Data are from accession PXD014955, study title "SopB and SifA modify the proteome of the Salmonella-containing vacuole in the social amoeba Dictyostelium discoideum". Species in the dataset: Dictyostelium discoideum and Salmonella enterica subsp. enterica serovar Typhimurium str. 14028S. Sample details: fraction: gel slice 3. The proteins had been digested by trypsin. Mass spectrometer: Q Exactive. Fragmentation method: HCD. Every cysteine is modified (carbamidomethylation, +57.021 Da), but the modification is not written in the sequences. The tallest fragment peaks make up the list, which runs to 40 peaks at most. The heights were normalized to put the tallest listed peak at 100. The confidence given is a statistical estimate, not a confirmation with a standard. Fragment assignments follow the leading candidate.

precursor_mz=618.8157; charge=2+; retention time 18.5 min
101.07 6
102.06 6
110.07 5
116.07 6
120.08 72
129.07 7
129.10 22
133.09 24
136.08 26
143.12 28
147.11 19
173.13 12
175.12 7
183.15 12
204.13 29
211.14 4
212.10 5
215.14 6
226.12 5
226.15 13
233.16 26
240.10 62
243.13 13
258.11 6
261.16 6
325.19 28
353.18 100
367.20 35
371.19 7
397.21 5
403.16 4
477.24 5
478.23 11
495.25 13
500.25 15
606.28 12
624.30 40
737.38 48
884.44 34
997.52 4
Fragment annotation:
immonium Q	101.07
immonium E	102.06
immonium F	120.08
y1-H2O	129.10
immonium Y	136.08
y1	147.11
y2	204.13
a2	212.10
internal LE-CO	215.14
internal LF-CO	233.16
b2	240.10
internal LE	243.13
internal EQ	258.11
internal LF	261.16
a3	325.19
b3	353.18
y3	367.20
internal LEQ	371.19
y4-H2O	477.24
y4-NH3	478.23
y4	495.25
b4	500.25
y5-H2O	606.28
y5	624.30
y6	737.38
y7	884.44
y8	997.52
Interpretation: [-17.0265]-QQLFLEQYGK
Match confidence: almost certain, 99%
Precursor mass error: -1.4 ppm
Cleavages seen: 8 of 9
Taxon: Dictyostelium discoideum
Precursor neutral mass: 1235.617 Da
Stretches of unproven order: Q1-Q2